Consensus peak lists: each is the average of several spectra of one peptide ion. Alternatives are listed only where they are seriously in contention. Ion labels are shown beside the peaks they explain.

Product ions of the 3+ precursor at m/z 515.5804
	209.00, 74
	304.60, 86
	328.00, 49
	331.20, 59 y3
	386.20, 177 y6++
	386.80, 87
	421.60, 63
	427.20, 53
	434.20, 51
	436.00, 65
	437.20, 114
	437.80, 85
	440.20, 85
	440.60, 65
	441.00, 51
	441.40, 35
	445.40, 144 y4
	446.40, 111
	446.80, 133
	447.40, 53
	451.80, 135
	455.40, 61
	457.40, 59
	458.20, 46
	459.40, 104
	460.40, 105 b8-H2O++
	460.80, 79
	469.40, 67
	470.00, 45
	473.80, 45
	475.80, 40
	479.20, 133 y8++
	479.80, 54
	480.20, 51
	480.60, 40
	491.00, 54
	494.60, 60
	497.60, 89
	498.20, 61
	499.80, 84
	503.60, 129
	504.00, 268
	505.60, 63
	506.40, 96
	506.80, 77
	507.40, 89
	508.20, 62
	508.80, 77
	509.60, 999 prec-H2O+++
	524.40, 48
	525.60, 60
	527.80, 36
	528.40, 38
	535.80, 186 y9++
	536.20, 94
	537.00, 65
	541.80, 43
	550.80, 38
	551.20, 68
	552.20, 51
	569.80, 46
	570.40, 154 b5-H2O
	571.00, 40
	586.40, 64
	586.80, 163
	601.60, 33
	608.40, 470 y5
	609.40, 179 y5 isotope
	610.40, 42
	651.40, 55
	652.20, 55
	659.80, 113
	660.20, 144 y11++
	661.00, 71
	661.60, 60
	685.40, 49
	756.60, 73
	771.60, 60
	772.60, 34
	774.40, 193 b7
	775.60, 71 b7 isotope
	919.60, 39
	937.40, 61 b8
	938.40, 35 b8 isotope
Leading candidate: EPFTLDAYYNSPK
Posterior probability: 99%
Theoretical neutral mass: 1543.7195 Da
Intensity explained: 39%
Order not shown by the fragments: E1-P2, F3-T4, D6-A7, S11-K13

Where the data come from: The sample analysed here came from Danio rerio. Note that fragmentation was by CID. MS2 resolution: low (0.5 m/z tolerance).